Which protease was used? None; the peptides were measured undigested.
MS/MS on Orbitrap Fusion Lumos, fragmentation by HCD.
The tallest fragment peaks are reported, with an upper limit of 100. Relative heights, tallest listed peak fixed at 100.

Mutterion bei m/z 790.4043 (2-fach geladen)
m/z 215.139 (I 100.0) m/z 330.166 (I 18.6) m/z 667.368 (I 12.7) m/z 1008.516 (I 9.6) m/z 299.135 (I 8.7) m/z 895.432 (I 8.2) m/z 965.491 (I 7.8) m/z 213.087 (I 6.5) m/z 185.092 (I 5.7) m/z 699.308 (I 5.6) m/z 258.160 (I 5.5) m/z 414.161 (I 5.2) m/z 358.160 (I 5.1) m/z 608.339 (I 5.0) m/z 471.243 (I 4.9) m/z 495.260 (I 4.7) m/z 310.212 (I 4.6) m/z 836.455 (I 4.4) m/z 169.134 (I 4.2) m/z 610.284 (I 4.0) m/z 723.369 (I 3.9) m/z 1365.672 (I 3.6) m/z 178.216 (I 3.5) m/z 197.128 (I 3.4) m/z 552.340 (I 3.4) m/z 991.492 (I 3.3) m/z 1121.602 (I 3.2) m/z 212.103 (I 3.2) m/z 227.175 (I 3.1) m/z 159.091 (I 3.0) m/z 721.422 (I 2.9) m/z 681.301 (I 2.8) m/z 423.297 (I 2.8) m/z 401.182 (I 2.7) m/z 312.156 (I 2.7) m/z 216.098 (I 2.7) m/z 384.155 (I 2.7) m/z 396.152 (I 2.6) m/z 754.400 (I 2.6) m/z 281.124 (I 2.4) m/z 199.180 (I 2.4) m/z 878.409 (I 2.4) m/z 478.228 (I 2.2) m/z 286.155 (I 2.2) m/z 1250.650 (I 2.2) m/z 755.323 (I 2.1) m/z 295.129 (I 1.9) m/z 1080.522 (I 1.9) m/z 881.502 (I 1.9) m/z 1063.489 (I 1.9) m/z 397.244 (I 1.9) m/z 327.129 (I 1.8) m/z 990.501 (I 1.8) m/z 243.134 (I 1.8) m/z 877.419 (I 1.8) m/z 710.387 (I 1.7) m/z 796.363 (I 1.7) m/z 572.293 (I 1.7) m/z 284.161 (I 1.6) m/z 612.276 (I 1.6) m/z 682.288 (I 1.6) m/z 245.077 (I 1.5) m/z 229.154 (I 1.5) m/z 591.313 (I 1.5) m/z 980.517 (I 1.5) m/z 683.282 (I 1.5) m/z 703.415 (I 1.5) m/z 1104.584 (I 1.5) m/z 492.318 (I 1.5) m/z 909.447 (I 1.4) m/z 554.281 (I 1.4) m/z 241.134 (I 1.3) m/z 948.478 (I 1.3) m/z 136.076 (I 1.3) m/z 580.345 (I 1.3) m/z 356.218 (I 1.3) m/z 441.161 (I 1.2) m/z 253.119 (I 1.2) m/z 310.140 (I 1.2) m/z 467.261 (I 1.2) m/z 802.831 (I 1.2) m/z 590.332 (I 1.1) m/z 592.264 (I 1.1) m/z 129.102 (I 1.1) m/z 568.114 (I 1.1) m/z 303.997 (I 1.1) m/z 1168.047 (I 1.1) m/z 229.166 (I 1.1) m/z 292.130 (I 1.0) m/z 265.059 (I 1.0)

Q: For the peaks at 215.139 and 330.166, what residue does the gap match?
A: The spacing of 115.027 matches aspartate (D), whose residue mass is 115.027.

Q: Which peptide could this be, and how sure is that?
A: WVDPNSPVLLEDPV
Match confidence: 0.99

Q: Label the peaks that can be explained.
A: 159.09 [W immonium]; 185.09 [int(SP)]; 197.13 [y2-H2O+]; 199.18 [int(LL-CO)]; 212.10 [int(PN)]; 213.09 [int(DP)]; 215.14 [y2+]; 227.18 [int(LL)]; 243.13 [int(LE)]; 245.08 [int(ED)]; 258.16 [a2+]; 281.12 [int(PNS-H2O)]; 284.16 [int(SPV)]; 286.16 [b2+]; 299.14 [int(PNS)]; 310.21 [int(PVL)]; 312.16 [y3-H2O+]; 327.13 [int(DPN)]; 330.17 [y3+]; 356.22 [int(LLE)]; 358.16 [int(LED)]; 397.24 [int(SPVL)]; 401.18 [b3+]; 414.16 [int(DPNS)]; 423.30 [int(PVLL)]; 471.24 [int(LLED)]; 495.26 [int(PNSPV)]; 552.34 [int(PVLLE)]; 554.28 [y5-H2O+]; 572.29 [y5+]; 608.34 [int(PNSPVL)]; 612.28 [b5+]; 667.37 [y6-H2O+]; 681.30 [b6-H2O+]; 682.29 [b6-NH3+]; 699.31 [b6+]; 796.36 [b7+]; 877.42 [b8-H2O+]; 878.41 [b8-NH3+]; 881.50 [y8+]; 895.43 [b8+]; 980.52 [a9+]; 990.50 [b9-H2O+]; 991.49 [b9-NH3+]; 1008.52 [b9+]; 1104.58 [b10-NH3+]; 1121.60 [b10+]; 1250.65 [b11+]; 1365.67 [b12+]

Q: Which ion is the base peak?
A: The ion y2+ gives the peak at m/z 215.139; it corresponds to the last 2 residues (PV), charge 1+.

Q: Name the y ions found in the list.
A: y2, y3, y5 and y8.

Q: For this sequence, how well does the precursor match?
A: From the calculated m/z, 790.4038, an error of +0.7 ppm follows.